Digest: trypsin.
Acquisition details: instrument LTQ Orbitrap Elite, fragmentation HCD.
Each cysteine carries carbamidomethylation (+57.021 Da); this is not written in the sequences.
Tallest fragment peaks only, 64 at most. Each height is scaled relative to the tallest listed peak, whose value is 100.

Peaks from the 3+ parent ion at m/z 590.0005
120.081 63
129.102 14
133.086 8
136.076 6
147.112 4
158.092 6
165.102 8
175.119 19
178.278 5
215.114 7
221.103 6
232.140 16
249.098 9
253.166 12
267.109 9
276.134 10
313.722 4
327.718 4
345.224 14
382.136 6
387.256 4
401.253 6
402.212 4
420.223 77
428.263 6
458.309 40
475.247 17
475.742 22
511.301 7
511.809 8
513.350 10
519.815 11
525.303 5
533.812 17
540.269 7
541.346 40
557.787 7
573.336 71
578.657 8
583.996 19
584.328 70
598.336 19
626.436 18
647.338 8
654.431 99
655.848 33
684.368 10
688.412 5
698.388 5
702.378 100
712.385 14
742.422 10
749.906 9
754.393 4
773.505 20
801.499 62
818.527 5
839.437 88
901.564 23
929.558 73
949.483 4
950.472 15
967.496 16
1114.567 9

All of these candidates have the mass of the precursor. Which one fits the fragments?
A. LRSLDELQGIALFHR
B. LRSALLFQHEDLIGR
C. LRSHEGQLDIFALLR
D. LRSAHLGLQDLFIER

Answer: B

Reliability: high, 99%
Matched peaks:
120.081  imm. F
158.092  y1-NH3+
175.119  y1+
215.114  y2-NH3+
232.140  y2+
249.098  internal HE-H2O
253.166  b2-NH3+
267.109  internal HE
276.134  internal FQ
327.718  b6++
345.224  y3+
382.136  internal HED
401.253  b7++
420.223  y7++
428.263  b4+
458.309  y4+
475.247  y8-H2O++
475.742  y8-NH3++
513.350  a5+
525.303  b9-NH3++
533.812  b9++
541.346  b5+
557.787  y9++
573.336  y5+
583.996  precursor-H2O+++
584.328  precursor-NH3+++
598.336  b10++
626.436  a6+
647.338  b11-NH3++
654.431  b6+
655.848  b11++
684.368  y6-H2O+
702.378  y6+
712.385  b12++
749.906  y13++
773.505  a7+
801.499  b7+
839.437  y7+
901.564  a8+
929.558  b8+
949.483  y8-H2O+
950.472  y8-NH3+
967.496  y8+
1114.567  y9+